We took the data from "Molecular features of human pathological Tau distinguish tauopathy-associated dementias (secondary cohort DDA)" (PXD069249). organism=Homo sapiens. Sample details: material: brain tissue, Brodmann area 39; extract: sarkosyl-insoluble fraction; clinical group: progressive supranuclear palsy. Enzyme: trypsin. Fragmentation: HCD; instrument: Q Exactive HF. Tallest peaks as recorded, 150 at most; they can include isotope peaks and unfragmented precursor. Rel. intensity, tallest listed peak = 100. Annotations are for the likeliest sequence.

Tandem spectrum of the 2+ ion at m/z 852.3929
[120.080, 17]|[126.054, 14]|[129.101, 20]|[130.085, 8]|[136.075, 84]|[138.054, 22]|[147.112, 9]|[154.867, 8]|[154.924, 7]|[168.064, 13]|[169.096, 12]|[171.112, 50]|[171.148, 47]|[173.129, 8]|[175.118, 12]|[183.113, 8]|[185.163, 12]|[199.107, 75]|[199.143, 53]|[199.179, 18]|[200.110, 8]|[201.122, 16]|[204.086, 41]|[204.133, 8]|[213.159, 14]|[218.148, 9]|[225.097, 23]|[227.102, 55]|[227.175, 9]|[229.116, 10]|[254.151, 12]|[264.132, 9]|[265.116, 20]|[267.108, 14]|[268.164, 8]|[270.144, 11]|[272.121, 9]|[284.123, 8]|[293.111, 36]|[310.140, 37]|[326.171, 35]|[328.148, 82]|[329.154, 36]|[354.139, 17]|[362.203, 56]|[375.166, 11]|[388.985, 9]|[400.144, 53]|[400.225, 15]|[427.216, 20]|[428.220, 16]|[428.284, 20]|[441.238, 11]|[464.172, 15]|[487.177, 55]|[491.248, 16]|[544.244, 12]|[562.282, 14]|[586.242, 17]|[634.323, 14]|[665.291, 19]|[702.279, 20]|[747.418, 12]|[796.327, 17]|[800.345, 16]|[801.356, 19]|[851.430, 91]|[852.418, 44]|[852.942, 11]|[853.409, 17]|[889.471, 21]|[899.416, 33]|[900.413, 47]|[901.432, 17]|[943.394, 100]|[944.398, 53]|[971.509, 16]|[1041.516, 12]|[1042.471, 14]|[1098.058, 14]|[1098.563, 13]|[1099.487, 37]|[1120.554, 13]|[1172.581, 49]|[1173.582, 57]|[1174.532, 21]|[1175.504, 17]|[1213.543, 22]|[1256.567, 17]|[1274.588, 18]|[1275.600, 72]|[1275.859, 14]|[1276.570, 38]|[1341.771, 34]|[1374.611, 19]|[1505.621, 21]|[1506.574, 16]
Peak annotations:
y1 147.11
y2 204.13
y6 562.28
y7 665.29
y8 796.33
y9 943.39
y10 1042.47
y11 1099.49
y14 1505.62
b2 199.14
b3 362.20
b4 491.25
b11 1213.54
y1-H2O 129.10
y1-NH3 130.09
a2 171.15
int. YENG 464.17
Imm-F 120.08
Imm-Y 136.08
y9 isotope 944.40
Ranked matches:
1. VVYENGVFMCAEGTGK, probability 0.99
Modified residues: none | Chemical formula: C74H114N18O24S2 | Error: +1.0 ppm | Cleavages seen: 12 of 15 | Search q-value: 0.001 | From protein: Dihydropyrimidinase-related protein 5 (DPYSL5, Q9BPU6) | Precursor neutral mass: 1702.771 Da